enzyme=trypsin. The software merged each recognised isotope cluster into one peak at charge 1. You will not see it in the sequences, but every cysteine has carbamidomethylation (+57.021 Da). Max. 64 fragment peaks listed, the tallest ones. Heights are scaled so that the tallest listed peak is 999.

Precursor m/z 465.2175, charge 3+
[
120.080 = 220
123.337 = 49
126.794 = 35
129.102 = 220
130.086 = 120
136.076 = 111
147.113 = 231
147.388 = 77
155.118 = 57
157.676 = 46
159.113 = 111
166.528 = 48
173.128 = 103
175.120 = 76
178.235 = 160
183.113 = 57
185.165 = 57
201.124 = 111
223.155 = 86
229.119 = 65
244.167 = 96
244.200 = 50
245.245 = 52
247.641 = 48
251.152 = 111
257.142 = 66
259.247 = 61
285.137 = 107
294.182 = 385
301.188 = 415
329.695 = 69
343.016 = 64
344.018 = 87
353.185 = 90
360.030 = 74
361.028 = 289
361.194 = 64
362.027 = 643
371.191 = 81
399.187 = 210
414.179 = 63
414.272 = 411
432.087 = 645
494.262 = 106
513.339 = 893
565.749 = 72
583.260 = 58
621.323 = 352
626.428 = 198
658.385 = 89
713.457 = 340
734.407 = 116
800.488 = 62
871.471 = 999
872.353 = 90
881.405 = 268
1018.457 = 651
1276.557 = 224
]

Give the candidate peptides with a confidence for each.
VEFHGNDTAEFK [99%]

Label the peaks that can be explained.
- imm(F), 120.08
- y1-H2O, 129.10
- y1-NH3, 130.09
- y1, 147.11
- a2, 201.12
- b2, 229.12
- y2, 294.18
- int EFH, 414.18
- y4, 494.26
- y8, 881.41
- y9, 1018.46
- y11-H2O, 1276.56

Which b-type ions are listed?
b2.

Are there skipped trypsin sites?
Missed sites: 0.

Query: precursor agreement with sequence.
The mass error is -0.2 ppm, as the calculated m/z is 465.2176.

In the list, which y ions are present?
y1, y2, y4, y8 and y9.